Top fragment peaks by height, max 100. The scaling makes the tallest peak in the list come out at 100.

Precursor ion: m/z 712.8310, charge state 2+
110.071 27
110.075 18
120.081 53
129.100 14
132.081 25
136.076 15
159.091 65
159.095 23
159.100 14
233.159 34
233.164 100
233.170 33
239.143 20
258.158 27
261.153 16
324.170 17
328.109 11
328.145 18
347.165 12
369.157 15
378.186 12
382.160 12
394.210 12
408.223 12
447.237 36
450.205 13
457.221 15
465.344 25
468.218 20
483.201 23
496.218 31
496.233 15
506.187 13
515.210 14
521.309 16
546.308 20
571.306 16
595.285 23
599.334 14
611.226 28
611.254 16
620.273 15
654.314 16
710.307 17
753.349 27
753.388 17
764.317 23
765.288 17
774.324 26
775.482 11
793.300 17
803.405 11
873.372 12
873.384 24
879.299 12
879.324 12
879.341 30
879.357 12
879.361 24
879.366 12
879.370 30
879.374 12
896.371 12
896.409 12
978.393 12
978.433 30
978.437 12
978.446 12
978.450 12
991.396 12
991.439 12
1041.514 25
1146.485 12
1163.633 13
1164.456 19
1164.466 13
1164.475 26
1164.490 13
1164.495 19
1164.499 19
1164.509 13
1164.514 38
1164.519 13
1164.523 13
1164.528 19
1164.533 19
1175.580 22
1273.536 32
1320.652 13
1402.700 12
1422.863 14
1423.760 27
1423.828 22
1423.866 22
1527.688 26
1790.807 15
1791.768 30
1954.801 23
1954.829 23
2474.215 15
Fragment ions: 233.164: a2, 159.091: imm. W, 120.081: imm. F, 447.237: b3, 978.433: y9, 879.341: y8, 110.071: imm. H, 1041.514: b9, 483.201: y4, 764.317: y7, 546.308: b4, 1164.495: y10, 620.273: y5, 136.076: imm. Y, 1146.485: y10-18
Proposed sequence: FIWVDGSHVDYS
Reliability: confident
Mods: none | Molecular formula: C67H89N15O20 | Explained intensity: 25% | Bond coverage: 7 of 11 | Protein match: Low affinity immunoglobulin epsilon Fc receptor (FCER2, P06734) | Protein's organism: Homo sapiens

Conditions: Organism: Homo sapiens. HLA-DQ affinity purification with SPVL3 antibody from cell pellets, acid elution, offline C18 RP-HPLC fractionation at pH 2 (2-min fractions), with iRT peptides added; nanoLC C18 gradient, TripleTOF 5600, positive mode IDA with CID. Sample conditions: run type: fraction series; strain: IHW09043; material: HLA-homozygous B lymphoblastoid cells; medium: RPMI with 15% fetal bovine serum and sodium pyruvate; extract: HLA-DQ-bound peptides (SPVL3 antibody affinity eluate); fraction: RP-HPLC fraction 22. Was there a digestion step? No, the peptides were measured without protease treatment. Measured on TripleTOF 5600.